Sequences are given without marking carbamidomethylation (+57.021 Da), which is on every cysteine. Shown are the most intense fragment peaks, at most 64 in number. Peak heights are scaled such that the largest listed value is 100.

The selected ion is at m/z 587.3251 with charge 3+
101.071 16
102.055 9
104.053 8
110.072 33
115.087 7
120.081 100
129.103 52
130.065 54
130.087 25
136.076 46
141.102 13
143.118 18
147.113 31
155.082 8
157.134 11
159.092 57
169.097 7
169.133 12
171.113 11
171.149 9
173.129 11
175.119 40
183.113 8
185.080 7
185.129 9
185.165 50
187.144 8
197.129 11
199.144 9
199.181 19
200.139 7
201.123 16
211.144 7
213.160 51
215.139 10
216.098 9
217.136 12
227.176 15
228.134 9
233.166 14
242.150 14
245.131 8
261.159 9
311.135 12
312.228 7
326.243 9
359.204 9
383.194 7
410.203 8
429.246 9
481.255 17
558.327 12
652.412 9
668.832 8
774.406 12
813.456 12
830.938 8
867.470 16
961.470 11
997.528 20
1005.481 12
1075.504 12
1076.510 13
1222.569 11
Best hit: LVVLLFNSDSNPDKAK [probable]
Modifications: none | Mass error: +1.1 ppm | Explained intensity: 37% | Bonds covered: 6 of 15 | Measured neutral mass: 1758.953 Da | Order not shown by the fragments: L1-V2, N7-N11, P12-A15
Fragment ions:
120.08,Imm-F
129.10,y1-H2O
130.09,y1-NH3
147.11,y1
185.17,a2
200.14,y2-H2O
201.12,y2-NH3
213.16,b2
312.23,b3
326.24,int(VLL)
558.33,y5
774.41,y14++
1075.50,y10
1076.51,y10 isotope
1222.57,y11

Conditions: Sampled organism(s): Homo sapiens. Sample conditions: material: bladder tissue; method: LC-MS/MS, Q Exactive HF. The enzyme used for digestion was trypsin. Method used for fragmentation: HCD.